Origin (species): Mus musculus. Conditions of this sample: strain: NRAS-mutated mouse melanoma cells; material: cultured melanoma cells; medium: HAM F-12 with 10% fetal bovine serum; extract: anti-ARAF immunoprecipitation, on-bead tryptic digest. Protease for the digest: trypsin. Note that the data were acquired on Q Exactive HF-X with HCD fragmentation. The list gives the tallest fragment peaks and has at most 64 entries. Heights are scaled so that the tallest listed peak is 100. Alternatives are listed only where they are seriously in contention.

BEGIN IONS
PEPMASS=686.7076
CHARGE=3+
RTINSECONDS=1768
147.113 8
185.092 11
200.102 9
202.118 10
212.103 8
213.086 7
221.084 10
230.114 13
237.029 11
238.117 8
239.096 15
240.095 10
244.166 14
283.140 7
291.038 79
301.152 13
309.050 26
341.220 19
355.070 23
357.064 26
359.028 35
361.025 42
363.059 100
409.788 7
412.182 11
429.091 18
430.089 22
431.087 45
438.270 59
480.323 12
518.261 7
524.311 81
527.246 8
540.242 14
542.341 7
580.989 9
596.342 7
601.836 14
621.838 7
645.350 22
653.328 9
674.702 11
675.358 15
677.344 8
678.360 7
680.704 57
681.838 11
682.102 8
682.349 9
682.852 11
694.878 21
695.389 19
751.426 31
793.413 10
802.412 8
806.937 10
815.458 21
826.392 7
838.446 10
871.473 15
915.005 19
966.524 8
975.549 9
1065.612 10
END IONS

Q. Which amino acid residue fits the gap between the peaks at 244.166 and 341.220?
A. The peaks are 97.054 apart, matching proline (P) with residue mass 97.053.

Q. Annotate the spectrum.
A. {"147.113": "y1+", "202.118": "a2+", "212.103": "b2-H2O+", "213.086": "b2-NH3+", "230.114": "b2+", "244.166": "y2+", "283.140": "b3-H2O+", "301.152": "b3+", "341.220": "y3+", "412.182": "b4-NH3+", "438.270": "y4+", "540.242": "b5-NH3+", "596.342": "y6+", "601.836": "y11++", "645.350": "y12++", "653.328": "b6-NH3+", "680.704": "precursor-H2O+++", "694.878": "y13++", "751.426": "y14++", "802.412": "b15-NH3++", "806.937": "y15-NH3++", "815.458": "y15++", "838.446": "b8-H2O+", "915.005": "y17++", "966.524": "y9+", "1065.612": "y10+"}

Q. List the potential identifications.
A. QTAQQIVSHVQNKGTPPPK (0.99)

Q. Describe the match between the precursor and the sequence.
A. Theoretical m/z = 686.7079, thus error = -0.4 ppm.